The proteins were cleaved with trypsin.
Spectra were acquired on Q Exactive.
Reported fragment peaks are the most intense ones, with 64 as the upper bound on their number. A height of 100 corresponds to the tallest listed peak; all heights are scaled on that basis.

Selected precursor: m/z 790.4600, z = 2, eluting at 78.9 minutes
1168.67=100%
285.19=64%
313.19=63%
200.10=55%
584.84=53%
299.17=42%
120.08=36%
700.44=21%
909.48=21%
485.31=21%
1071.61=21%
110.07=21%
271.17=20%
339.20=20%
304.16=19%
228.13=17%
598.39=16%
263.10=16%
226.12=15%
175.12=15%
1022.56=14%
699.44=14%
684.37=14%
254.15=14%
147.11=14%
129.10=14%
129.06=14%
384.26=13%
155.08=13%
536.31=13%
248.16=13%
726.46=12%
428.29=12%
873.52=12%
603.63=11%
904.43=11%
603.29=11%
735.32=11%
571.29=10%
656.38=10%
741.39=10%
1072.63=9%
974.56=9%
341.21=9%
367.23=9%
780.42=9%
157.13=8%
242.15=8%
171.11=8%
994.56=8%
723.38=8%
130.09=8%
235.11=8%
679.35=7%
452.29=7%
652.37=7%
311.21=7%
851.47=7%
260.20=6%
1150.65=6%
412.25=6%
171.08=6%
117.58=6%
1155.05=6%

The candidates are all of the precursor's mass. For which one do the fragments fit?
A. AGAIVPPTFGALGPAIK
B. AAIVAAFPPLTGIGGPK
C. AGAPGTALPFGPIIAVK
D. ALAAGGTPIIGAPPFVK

AGAIVPPTFGALGPAIK, option A. b and y ions matched to peaks: 16 for A, 1 for B, 3 for C and 1 for D.

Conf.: 99%
Peak assignments:
| m/z | ion |
|---|---|
| 147.11 | y1 +K |
| 260.20 | y2 +I |
| 428.29 | y4 +PA |
| 485.31 | y5 +G |
| 598.39 | y6 +L |
| 726.46 | y8 +GA |
| 873.52 | y9 +F |
| 974.56 | y10 +T |
| 1071.61 | y11 +P |
| 536.31 | y11++ |
| 1168.67 | y12 +P |
| 584.84 | y12++ |
| 129.06 | b2 +AG |
| 200.10 | b3 +A |
| 313.19 | b4 +I |
| 412.25 | b5 +V |
| 129.10 | y1-H2O |
| 130.09 | y1-NH3 |
| 1150.65 | y12-H2O |
| 285.19 | a4 |
| 384.26 | a5 |
| 155.08 | int. GP |
| 171.11 | int. LG |
| 226.12 | int. GPA |
| 242.15 | int. GAI |
| 299.17 | int. GALG |
| 339.20 | int. ALGP |
| 341.21 | int. GAIV |
| 571.29 | int. PPTFGA |
| 120.08 | immonium F |